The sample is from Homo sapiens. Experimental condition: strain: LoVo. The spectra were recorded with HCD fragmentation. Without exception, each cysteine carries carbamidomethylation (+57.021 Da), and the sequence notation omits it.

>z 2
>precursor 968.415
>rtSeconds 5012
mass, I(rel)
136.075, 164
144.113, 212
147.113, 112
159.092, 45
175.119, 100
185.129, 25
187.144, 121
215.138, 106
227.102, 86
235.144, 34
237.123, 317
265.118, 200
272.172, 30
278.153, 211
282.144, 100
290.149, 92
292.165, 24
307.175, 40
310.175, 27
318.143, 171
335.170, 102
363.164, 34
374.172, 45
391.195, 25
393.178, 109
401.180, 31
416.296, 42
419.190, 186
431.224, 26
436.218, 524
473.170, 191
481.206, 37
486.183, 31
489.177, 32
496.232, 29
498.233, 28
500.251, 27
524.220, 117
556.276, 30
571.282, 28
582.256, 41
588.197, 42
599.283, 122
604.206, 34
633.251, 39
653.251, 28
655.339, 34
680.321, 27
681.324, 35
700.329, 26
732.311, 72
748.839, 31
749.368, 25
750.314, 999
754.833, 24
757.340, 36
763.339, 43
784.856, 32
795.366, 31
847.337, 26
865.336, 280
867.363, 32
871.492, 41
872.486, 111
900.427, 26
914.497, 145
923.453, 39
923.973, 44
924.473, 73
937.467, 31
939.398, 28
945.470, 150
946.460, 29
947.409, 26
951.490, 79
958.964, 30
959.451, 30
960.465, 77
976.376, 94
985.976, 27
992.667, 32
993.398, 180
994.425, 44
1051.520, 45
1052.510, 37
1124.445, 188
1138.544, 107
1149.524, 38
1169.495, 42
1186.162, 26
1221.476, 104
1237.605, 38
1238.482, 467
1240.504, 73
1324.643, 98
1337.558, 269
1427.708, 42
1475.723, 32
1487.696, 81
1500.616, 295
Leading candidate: (+43.01)-TYKYVNMQDPEMDMK (prob. 0.65) or TYK(+43.01)YVNMQDPEMDMK (prob. 0.30)
Same sequence; the site is what is uncertain.
Species: Homo sapiens
Fragment matches, taking the likeliest candidate:
mz,ion
136.075,imm. Y
147.113,y1
227.102,int(PE)
278.153,y2
292.165,int(YK)
393.178,y3
419.190,b3-NH3
436.218,b3
473.170,int(DPEM)
489.177,int(NMQD)
524.220,y4
571.282,a4
582.256,b4-NH3
599.283,b4
604.206,int(PEMDM)
681.324,b5-NH3
732.311,y6-H2O
750.314,y6
795.366,b6-NH3
847.337,y7-H2O
865.336,y7
976.376,y8-NH3
993.398,y8
1124.445,y9
1169.495,b9-NH3
1238.482,y10
1337.558,y11
1500.616,y12